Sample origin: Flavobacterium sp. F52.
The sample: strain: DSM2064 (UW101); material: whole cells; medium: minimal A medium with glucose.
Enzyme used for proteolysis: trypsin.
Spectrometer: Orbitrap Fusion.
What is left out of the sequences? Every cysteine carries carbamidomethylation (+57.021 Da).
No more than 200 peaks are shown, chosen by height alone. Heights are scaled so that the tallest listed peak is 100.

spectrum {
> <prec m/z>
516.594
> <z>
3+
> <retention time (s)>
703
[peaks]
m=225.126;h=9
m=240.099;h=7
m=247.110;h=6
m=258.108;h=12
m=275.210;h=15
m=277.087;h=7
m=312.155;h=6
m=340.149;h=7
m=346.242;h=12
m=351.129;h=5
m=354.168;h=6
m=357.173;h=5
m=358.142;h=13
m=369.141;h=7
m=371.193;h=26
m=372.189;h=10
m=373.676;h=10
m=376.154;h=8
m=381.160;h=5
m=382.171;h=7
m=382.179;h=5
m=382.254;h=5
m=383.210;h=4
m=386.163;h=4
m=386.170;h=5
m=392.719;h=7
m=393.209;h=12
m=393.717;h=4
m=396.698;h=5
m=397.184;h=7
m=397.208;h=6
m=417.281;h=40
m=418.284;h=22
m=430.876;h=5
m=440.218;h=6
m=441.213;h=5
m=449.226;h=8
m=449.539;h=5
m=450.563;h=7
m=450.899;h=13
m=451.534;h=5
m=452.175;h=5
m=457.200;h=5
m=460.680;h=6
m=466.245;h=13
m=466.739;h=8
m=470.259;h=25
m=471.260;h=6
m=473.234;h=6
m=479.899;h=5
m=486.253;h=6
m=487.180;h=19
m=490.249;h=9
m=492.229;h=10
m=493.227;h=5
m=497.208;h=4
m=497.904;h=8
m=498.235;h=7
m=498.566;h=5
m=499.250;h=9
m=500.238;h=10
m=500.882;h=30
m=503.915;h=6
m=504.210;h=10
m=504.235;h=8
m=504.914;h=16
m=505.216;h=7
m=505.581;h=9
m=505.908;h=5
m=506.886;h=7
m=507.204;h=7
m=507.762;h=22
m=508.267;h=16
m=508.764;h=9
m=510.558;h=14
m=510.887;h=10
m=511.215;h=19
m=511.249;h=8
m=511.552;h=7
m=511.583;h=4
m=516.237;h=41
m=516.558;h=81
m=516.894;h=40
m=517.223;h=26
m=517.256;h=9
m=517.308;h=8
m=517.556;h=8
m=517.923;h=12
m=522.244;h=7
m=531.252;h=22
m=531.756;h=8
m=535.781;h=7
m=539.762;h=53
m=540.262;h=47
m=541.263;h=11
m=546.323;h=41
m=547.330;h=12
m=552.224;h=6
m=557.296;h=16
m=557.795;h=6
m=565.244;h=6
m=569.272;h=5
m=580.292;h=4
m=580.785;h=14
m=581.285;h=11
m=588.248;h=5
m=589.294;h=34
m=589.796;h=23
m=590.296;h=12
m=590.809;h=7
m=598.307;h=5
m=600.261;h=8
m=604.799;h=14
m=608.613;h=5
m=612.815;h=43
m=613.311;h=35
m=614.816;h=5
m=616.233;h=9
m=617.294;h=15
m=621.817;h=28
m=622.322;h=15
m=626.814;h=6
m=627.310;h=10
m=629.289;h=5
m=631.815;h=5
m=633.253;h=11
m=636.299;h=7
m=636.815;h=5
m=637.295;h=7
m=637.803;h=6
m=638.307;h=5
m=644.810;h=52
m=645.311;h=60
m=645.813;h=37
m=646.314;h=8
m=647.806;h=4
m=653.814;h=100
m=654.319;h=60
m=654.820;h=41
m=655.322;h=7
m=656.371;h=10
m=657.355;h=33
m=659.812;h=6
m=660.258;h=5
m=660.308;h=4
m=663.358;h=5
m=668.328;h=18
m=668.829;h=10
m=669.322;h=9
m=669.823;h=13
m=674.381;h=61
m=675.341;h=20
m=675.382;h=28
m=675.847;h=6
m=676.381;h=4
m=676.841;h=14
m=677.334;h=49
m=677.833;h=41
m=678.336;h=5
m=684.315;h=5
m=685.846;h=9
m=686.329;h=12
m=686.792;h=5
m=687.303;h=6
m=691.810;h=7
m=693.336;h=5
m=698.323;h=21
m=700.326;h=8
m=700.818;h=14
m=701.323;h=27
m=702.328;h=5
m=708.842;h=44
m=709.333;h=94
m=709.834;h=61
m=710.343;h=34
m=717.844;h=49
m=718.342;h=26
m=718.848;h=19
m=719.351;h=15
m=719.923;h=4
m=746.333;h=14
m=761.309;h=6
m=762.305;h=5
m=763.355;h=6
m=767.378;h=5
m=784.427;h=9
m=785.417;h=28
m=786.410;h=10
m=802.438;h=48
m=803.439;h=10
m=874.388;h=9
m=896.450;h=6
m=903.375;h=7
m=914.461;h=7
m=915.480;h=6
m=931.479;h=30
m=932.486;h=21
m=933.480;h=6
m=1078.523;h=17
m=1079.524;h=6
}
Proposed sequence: LQEVM[+15.9949]EQQEAAKK, 99%
Modified residues: oxidation on M5
Elemental formula: C64H110N18O24S
Monoisotopic mass: 1546.7661 Da
Measured neutral mass: 1546.760 Da
Order not fixed by the main ion series: none
Peak annotations:
225.126 b2-NH3
240.099 internal QE-H2O
247.110 internal VM[+15.9949]
258.108 internal QE
275.210 y2
346.242 y3
354.168 b3-NH3
357.173 internal QEV
358.142 internal EVM[+15.9949]-H2O
371.193 b3
376.154 internal EVM[+15.9949]
386.163 internal EQQ
392.719 y7-H2O^2
393.209 y7-NH3^2
417.281 y4
418.284 y4 M+1
457.200 internal QQEA
466.245 y8^2
470.259 b4
471.260 b4 M+1
504.210 internal QEVM[+15.9949]
505.216 internal QEVM[+15.9949] M+1
507.762 y9-CH4SO^2
508.267 y9-CH4SO^2 M+1
508.764 y9-CH4SO^2 M+2
531.252 y9-NH3^2
531.756 y9-NH3^2 M+1
539.762 y9^2
540.262 y9^2 M+1
546.323 y5
547.330 y5 M+1
557.296 y10-CH4SO^2
557.795 y10-CH4SO^2 M+1
580.292 y10-H2O^2
580.785 y10-NH3^2
581.285 y10-NH3^2 M+1
589.294 y10^2
589.796 y10^2 M+1
590.296 y10^2 M+2
600.261 b5-NH3
617.294 b5
621.817 y11-CH4SO^2
622.322 y11-CH4SO^2 M+1
644.810 y11-H2O^2
645.311 y11-NH3^2
645.813 y11-NH3^2 M+1
646.314 y11-NH3^2 M+2
653.814 y11^2
654.319 y11^2 M+1
654.820 y11^2 M+2
655.322 y11^2 M+3
656.371 y6-H2O
657.355 y6-NH3
674.381 y6
675.382 y6 M+1
676.381 y6 M+2
685.846 y12-CH4SO^2
708.842 y12-H2O^2
709.333 y12-NH3^2
709.834 y12-NH3^2 M+1
717.844 y12^2
718.342 a6
719.351 a6 M+1
746.333 b6
784.427 y7-H2O
785.417 y7-NH3
802.438 y7
803.439 y7 M+1
874.388 b7
914.461 y8-NH3
931.479 y8
932.486 y8 M+1
1078.523 y9
1079.524 y9 M+1